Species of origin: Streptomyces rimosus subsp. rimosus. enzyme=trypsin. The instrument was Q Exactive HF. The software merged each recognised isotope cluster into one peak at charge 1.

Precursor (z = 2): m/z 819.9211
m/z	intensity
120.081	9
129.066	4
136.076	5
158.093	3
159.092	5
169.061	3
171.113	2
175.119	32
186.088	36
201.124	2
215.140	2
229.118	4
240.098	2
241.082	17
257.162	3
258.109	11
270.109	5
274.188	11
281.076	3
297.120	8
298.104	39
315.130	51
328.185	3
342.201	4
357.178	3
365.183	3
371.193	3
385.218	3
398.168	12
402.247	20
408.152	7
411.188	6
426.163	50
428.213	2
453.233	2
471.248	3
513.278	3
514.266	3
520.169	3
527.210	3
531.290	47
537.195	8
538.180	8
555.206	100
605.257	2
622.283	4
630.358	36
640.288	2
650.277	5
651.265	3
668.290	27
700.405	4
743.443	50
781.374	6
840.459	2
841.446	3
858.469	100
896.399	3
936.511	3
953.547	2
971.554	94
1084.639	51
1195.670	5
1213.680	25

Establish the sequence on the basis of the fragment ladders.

The neutral mass of the precursor (m/z 819.9211, 2+) is 1637.828 Da.

We read the y series from the C-terminus, starting from water plus a proton (19.018):
y1 175.119: +156.101 = R
y2 274.188: +99.069 = V
y3 402.247: +128.059 = Q
y4 531.290: +129.043 = E
y5 630.358: +99.068 = V
y6 743.443: +113.085 = L/I
y7 858.469: +115.026 = D
y8 971.554: +113.085 = L/I
y9 1084.639: +113.085 = L/I
y10 1213.680: +129.041 = E
Remainder from the last y ion to MH+: 425.15 = a gap, not read here

b ions in order from the N-terminus, measured from a proton (1.007):
b 241.082: +240.075 = a gap, not read here
b 298.104: +57.022 = G
b 426.163: +128.059 = Q
b 555.206: +129.043 = E
b 668.290: +113.084 = L/I
b 781.374: +113.084 = L/I
b 896.399: +115.025 = D

So far the sequence reads <240.075>GQELLDLVEQVR, with masses in place of the unread parts. L is written for L/I.

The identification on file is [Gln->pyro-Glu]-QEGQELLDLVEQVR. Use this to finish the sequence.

[Gln->pyro-Glu]-QE weighs 240.075, for the gap of 240.075.
Whole peptide: calculated 1637.826 Da, measured 1637.828.

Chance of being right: 99%
Annotated peaks: {"175.119": "y1", "274.188": "y2", "402.247": "y3", "531.290": "y4", "630.358": "y5", "743.443": "y6", "858.469": "y7", "971.554": "y8", "1084.639": "y9", "1213.680": "y10", "241.082": "b2", "298.104": "b3", "426.163": "b4", "555.206": "b5", "668.290": "b6", "781.374": "b7", "896.399": "b8", "158.093": "y1-NH3", "257.162": "y2-NH3", "385.218": "y3-NH3", "513.278": "y4-H2O", "514.266": "y4-NH3", "840.459": "y7-H2O", "841.446": "y7-NH3", "953.547": "y8-H2O", "1195.670": "y10-H2O", "281.076": "b3-NH3", "408.152": "b4-H2O", "537.195": "b5-H2O", "538.180": "b5-NH3", "650.277": "b6-H2O", "651.265": "b6-NH3", "270.109": "a3", "398.168": "a4", "527.210": "a5", "186.088": "internal GQ", "201.124": "internal LD-CO", "229.118": "internal LD", "240.098": "internal QE-H2O", "258.109": "internal QE", "297.120": "internal EGQ-H2O", "315.130": "internal EGQ", "328.185": "internal DLV", "342.201": "internal LLD", "357.178": "internal VEQ", "371.193": "internal QEL", "428.213": "internal GQEL", "471.248": "internal ELLD"}